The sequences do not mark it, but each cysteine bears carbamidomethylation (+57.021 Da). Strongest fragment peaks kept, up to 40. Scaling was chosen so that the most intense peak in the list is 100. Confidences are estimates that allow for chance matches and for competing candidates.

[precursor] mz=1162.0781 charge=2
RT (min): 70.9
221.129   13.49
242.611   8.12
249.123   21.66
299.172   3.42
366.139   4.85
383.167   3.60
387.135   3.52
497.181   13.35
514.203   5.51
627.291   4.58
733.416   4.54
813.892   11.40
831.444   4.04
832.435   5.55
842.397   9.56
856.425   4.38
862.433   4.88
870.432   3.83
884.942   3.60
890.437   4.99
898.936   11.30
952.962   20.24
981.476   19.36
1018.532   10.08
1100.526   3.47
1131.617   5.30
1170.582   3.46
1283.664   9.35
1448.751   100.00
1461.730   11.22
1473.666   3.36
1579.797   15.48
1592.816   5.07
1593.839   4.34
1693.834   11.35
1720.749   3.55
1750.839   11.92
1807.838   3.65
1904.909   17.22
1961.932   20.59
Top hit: TFIGPGGNMPGYLRPETAQGIF [probable]
Modified residues: none | Mass error: -2.2 ppm | Bond coverage: 10 of 21 | Observed mass: 2322.142 Da | Order not shown by the fragments: T1-F2, P5-G6, P10-Y12, P15-F22
Identified fragments: a2 (221.129), b2 (249.123), int QGI (299.172), y8 (862.433), y18²⁺ (952.962), y19²⁺ (981.476), y9 (1018.532), y10 (1131.617), y13 (1448.751), b14 (1461.730), y14 (1579.797), y15 (1693.834), y16 (1750.839), y18 (1904.909), y19 (1961.932)

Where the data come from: Origin (species): Homo sapiens. Sample details: strain: HCA2-hTert; material: primary fibroblasts; genotype: ATG7 knockout; treatment: heavy SILAC labeling (13C6 Arg, 13C6 Lys); time: 2 days of labeling; medium: SILAC MEM with 15% dialyzed FBS; setting: confluent quiescent culture. The spectra were recorded with HCD fragmentation.